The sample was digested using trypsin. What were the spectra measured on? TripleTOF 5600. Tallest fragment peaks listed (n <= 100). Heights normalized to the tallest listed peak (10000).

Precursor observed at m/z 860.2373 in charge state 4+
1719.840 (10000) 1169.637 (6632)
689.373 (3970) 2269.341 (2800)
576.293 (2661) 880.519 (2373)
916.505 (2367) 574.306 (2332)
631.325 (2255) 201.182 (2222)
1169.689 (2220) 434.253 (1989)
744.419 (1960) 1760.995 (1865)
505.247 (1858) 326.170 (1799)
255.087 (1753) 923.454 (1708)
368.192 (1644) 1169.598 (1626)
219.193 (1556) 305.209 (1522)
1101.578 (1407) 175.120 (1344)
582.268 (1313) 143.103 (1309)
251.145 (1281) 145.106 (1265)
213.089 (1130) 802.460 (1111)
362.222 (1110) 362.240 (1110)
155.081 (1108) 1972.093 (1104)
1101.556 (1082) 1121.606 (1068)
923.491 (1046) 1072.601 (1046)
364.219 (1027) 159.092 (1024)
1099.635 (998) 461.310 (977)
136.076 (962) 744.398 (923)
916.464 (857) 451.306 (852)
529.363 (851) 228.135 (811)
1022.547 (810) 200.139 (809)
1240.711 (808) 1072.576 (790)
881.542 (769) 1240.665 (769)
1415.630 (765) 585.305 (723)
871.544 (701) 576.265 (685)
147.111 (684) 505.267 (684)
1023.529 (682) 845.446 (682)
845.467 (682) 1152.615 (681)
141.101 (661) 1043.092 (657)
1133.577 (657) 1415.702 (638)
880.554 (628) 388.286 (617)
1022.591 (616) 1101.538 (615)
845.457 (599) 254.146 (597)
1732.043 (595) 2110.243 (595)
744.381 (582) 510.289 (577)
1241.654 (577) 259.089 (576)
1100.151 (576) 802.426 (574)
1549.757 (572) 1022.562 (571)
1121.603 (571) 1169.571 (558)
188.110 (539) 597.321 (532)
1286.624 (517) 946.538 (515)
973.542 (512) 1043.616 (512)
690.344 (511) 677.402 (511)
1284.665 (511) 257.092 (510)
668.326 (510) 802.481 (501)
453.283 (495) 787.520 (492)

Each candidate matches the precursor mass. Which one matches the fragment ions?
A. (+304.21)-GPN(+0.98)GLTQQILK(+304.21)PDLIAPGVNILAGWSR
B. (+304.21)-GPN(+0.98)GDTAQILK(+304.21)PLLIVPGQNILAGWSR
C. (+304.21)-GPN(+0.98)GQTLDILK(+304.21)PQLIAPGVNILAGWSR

(A)
b and y ion matches: 21 for A, 10 for B and 17 for C.

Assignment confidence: 98%
Marked peaks: 1169.637 y11 | 689.373 y6 | 2269.341 b16 | 576.293 y5 | 880.519 b11++ | 916.505 y8 | 574.306 b3 | 631.325 b4 | 744.419 b5 | 505.247 y4 | 326.170 int. PDL | 368.192 int. PGVN | 1101.578 b8 | 175.120 y1 | 802.460 y7 | 362.240 b1 | 1972.093 b13 | 1072.601 y10 | 159.092 imm(W) | 1099.635 b15++ | 1240.665 y12 | 845.467 b6 | 1152.615 y11-NH3 | 1043.092 b14++ | 510.289 int. PDLIA | 973.542 b7